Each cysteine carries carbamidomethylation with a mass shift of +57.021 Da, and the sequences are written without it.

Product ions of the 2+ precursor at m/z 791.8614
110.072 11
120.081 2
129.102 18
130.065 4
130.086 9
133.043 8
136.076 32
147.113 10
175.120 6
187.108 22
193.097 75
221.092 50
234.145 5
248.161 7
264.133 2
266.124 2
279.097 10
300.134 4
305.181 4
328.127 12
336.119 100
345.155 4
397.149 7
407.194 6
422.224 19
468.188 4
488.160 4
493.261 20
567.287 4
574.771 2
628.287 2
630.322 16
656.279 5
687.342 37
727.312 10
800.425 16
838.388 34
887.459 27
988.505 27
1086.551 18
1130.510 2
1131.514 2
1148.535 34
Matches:
1) GYDVCTSLGHASSTK: 99%
Modifications: only the fixed ones | Calculated monoisotopic mass: 1581.7093 Da | Backbone bonds with an ion: 12 of 14 | Residues the ladder does not order: G1-Y2
Peak labels: 336.119 is b3 | 193.097 is a2 | 221.092 is b2 | 687.342 is y7 | 1148.535 is y11 | 136.076 is immonium Y | 988.505 is y10 | 887.459 is y9 | 493.261 is y5 | 422.224 is y4 | 129.102 is y1-H2O | 630.322 is y6 | 800.425 is y8 | 110.072 is immonium H | 147.113 is y1 | 279.097 is internal YD | 130.086 is y1-NH3 | 133.043 is immonium C(cam) | 248.161 is y2 | 1131.514 is y11-NH3 | 266.124 is internal GHA | 574.771 is y11^2+

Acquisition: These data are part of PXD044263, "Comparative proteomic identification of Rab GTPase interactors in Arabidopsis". The biological source of the sample is Arabidopsis thaliana. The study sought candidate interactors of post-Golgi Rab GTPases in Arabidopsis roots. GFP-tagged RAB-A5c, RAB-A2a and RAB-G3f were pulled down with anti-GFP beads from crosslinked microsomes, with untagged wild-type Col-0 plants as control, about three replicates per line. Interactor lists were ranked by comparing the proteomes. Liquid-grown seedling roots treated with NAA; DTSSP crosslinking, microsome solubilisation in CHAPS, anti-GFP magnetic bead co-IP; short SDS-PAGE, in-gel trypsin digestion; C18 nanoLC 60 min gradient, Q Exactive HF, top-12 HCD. Experimental condition: strain: Col-0; material: roots; treatment: naphthyl acetic acid; dose: 5 µM; time: 3 days after treatment (17 days growth); medium: 0.3x Murashige and Skoog, 1% sucrose, liquid; extract: anti-GFP co-immunoprecipitation of crosslinked microsomes. The peptides come from proteins digested with trypsin.